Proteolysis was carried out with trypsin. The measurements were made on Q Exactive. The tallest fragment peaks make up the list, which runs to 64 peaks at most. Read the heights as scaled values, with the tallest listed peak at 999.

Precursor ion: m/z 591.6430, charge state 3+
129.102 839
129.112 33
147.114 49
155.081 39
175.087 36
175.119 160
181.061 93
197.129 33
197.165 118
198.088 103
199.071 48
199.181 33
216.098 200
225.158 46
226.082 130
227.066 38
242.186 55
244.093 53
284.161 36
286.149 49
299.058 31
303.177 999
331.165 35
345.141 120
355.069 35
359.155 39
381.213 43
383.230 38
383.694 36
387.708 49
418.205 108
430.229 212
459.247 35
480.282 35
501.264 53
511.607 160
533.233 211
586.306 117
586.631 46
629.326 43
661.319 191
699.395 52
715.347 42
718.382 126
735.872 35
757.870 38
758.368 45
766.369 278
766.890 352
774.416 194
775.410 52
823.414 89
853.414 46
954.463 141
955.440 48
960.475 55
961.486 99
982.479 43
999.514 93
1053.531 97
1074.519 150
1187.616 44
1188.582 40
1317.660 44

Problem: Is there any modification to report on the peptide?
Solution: None to report.

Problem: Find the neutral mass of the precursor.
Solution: By the relation M = (m/z − 1.00728) × 3, M is 1771.907 Da.

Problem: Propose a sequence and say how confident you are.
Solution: KLSQELNGELKDDQR
ID confidence: 0.99

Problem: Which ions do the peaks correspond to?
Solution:
175.119  y1
198.088  int SQ-H2O
216.098  int SQ
225.158  b2-NH3
242.186  b2
244.093  int DQ
286.149  y2-NH3
303.177  y2
331.165  y5^2
345.141  int SQE
359.155  int KDD
387.708  y6^2
418.205  y3
533.233  y4
661.319  y5
699.395  b6
735.872  b13^2
757.870  y13-NH3^2
758.368  y13-NH3^2 iso1
766.369  y13^2
774.416  y6
960.475  y8
982.479  b9-NH3
999.514  b9
1074.519  y9
1187.616  y10

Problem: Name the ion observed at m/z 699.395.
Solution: The annotation at m/z 699.395 is b6, which stands for the first 6 residues (KLSQEL), charge 1+.